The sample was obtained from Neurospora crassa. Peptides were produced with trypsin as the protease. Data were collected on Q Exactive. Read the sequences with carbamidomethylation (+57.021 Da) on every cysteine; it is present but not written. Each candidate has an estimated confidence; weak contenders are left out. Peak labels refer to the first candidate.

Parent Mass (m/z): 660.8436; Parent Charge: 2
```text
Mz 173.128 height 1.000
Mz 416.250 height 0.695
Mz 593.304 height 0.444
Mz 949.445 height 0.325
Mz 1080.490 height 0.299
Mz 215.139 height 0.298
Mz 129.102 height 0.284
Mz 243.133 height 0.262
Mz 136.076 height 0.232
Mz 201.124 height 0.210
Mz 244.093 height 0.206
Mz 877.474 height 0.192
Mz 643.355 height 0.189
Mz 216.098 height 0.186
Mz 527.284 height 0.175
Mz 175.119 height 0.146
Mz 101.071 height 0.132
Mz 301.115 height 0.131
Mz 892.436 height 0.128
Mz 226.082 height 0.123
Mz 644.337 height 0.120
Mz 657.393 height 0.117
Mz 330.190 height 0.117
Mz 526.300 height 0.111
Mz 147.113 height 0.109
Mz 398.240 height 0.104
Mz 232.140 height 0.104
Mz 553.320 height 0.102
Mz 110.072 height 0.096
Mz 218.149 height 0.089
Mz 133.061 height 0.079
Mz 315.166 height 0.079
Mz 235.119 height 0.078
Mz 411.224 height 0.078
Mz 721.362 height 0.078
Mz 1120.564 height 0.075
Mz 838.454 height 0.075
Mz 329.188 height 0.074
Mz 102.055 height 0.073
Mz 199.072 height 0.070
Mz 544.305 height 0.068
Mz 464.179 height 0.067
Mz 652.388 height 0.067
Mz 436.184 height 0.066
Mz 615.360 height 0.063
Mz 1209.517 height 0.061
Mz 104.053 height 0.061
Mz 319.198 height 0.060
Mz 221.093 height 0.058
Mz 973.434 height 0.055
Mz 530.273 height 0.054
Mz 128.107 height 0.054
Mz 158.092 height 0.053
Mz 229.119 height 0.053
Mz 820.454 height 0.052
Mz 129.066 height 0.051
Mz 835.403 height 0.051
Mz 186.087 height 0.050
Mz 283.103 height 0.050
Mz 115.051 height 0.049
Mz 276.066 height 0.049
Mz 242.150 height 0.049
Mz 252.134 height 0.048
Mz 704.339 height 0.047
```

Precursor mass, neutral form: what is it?
1319.673 Da, which is the difference m/z − 1.00728 multiplied by 2.

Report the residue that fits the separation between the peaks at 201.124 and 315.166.
Measured gap 114.042 versus residue mass 114.043: a match to asparagine (N).

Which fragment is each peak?
m/z 147.113: y1 +K
m/z 218.149: y2 +A
m/z 319.198: y3 +T
m/z 416.250: y4 +P
m/z 544.305: y5 +Q
m/z 657.393: y6 +I
m/z 820.454: y7 +Y
m/z 877.474: y8 +G
m/z 1120.564: y10 +NE
m/z 201.124: b2 +TV
m/z 315.166: b3 +N
m/z 129.102: y1-H2O
m/z 398.240: y4-H2O
m/z 526.300: y5-H2O
m/z 527.284: y5-NH3
m/z 173.128: a2
m/z 283.103: NEG-H2O internal
m/z 301.115: NEG internal
m/z 464.179: NEGY internal
m/z 101.071: Imm-Q
m/z 102.055: Imm-E
m/z 136.076: Imm-Y

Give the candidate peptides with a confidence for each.
TVNEGYIQPTAK - firm